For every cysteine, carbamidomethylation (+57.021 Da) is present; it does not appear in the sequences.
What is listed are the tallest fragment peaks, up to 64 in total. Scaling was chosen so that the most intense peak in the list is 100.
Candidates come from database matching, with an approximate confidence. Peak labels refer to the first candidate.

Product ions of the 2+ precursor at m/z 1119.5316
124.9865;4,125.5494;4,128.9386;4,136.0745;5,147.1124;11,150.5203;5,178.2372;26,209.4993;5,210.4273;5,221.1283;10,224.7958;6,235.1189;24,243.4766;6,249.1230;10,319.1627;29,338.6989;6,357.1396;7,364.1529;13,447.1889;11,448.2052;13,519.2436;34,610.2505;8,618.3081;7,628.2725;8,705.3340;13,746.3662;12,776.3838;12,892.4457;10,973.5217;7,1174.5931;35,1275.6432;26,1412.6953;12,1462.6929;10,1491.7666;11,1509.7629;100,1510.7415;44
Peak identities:
* 136.0745 = imm Y
* 147.1124 = y1
* 221.1283 = a2
* 235.1189 = internal-PH
* 249.1230 = b2
* 319.1627 = y3
* 364.1529 = b3
* 447.1889 = b4-H2O
* 448.2052 = y4
* 519.2436 = y5
* 610.2505 = b5-H2O
* 618.3081 = y6
* 628.2725 = b5
* 705.3340 = y7
* 746.3662 = y15-H2O^2
* 776.3838 = y8
* 1174.5931 = y12
* 1275.6432 = y13
* 1412.6953 = y14
* 1462.6929 = b13
* 1491.7666 = y15-H2O
* 1509.7629 = y15
Peptide call: TFDTYTPHTGEVIASVAEGDK [firm]
Elemental formula: C98H148N24O36
Explained intensity: 74%
Stretches of unproven order: T1-F2, T4-Y5, G10-I13, G19-D20

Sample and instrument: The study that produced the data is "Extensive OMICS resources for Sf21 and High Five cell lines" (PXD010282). The study's record names Spodoptera frugiperda and Trichoplusia ni. Proteolysis: trypsin. The peak lists were processed by MaxQuant, which moves fragments of known charge to their 1+ m/z.